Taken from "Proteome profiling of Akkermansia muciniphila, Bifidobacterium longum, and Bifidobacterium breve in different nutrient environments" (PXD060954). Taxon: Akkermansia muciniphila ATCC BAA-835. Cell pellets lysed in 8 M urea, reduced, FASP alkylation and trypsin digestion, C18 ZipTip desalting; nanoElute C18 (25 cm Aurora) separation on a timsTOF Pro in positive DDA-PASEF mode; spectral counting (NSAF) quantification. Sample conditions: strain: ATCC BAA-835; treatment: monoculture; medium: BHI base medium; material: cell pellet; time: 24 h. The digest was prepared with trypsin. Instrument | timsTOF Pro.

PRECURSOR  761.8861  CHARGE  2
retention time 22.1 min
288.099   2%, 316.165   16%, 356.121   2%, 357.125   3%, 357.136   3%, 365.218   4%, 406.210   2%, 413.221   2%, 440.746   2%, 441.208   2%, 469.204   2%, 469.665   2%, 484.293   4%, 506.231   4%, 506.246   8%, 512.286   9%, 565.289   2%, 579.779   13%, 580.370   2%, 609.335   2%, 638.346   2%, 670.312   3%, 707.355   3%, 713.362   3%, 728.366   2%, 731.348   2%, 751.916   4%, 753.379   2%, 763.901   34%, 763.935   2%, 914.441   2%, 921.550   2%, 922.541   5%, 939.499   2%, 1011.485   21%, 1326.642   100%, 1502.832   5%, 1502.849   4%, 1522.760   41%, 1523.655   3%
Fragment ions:
728.366: y6
914.441: y8
1011.485: y9
506.246: y9++
579.779: y10++
1326.642: y12
713.362: y13++
365.218: b4
512.286: b5
609.335: b6
406.210: y3-NH3
484.293: a5
753.379: p-NH3++
1522.760: p
316.165: internal PAF
Peptide matches:
- PVPAFPEGASFFTR - 0.90
Mods: none | Elemental formula: C73H103N17O19 | Monoisotopic mass: 1521.7616 Da | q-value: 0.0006 | Protein match: Uncharacterized protein (Amuc_0362, B2UMZ5) | Species: Akkermansia muciniphila | Observed mass: 1521.758 Da | Peptide ends: one end was not made by the enzyme | Stretches of unproven order: P3-A4, E7-G8, A9-R14